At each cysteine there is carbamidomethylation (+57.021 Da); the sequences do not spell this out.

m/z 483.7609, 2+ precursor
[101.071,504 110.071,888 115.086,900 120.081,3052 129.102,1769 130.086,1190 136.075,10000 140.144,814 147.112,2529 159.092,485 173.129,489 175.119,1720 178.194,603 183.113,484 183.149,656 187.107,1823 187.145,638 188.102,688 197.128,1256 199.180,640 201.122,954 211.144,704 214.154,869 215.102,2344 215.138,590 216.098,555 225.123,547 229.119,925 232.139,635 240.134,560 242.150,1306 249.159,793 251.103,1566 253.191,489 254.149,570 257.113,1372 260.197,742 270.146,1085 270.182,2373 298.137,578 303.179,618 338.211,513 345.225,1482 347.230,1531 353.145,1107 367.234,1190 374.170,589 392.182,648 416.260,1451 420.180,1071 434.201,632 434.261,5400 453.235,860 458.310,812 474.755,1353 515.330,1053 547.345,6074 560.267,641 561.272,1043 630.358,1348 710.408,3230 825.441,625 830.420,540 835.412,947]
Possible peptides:
1. [Formyl]-LDYLSSLK | 0.85
PTMs: formylation on the N-terminus | Elemental formula: C44H71N9O15 | Calculated mass: 965.5070 Da | Precursor error: +0.3 ppm | Share of listed intensity explained: 47% | Organism: Homo sapiens | Observed mass: 965.507 Da | Stretches of unproven order: none
Annotation:
147.112: y1
260.197: y2
347.230: y3
434.261: y4
547.345: y5
710.408: y6
825.441: y7
257.113: b2
420.180: b3
129.102: y1-H2O
130.086: y1-NH3
229.119: a2
392.182: a3
474.755: precursor-H2O(2+)
173.129: internal LS-CO
183.113: internal LS-H2O
201.122: internal LS
136.075: Y immonium

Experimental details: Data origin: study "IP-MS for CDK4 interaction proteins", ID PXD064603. The sample derives from Homo sapiens. The sample: strain: HEK-293T; material: cells; genotype: Flag empty vector; treatment: anti-Flag immunoprecipitation; time: 48 h after transfection; extract: Flag M2-agarose pull-down, SDS-PAGE. Proteins were proteolysed with trypsin. Tandem mass spectra were obtained on Orbitrap Fusion Lumos by means of HCD fragmentation.